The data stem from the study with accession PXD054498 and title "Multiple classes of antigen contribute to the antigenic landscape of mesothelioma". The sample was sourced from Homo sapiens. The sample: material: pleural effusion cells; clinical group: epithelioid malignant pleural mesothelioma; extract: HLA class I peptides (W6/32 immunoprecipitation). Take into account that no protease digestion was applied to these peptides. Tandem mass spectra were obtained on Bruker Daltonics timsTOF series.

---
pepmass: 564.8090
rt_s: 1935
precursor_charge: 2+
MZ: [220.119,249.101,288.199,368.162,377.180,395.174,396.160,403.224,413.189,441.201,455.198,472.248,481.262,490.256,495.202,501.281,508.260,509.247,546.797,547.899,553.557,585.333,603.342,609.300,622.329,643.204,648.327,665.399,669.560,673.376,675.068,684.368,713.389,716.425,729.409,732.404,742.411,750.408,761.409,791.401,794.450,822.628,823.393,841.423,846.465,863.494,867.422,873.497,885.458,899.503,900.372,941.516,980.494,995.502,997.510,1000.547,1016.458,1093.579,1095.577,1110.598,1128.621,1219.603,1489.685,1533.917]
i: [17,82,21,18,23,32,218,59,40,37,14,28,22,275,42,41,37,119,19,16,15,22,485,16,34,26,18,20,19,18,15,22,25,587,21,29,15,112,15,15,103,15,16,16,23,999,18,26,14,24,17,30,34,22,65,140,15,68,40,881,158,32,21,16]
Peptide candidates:
#1 QHFLLSDRL [99%]
Modifications: none | Molecular formula: C51H81N15O14 | Calculated mass: 1127.6087 Da | Error: -4.7 ppm | Share of listed intensity explained: 61% | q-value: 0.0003 | From protein: Acidic fibroblast growth factor intracellular-binding protein (FIBP, O43427) | Position in protein: 161-169 | Organism: Homo sapiens | Precursor neutral mass: 1127.603 Da
Ion assignments: {"249.101": "b2-NH3", "288.199": "y2", "395.174": "b3-H2O", "396.160": "b3-NH3", "403.224": "y3", "413.189": "b3", "472.248": "y4-H2O", "490.256": "y4", "508.260": "b4-H2O", "509.247": "b4-NH3", "585.333": "y5-H2O", "603.342": "y5", "622.329": "b5-NH3", "716.425": "y6", "823.393": "b7-H2O", "841.423": "b7", "846.465": "y7-NH3", "863.494": "y7", "980.494": "b8-NH3", "997.510": "b8", "1000.547": "y8"}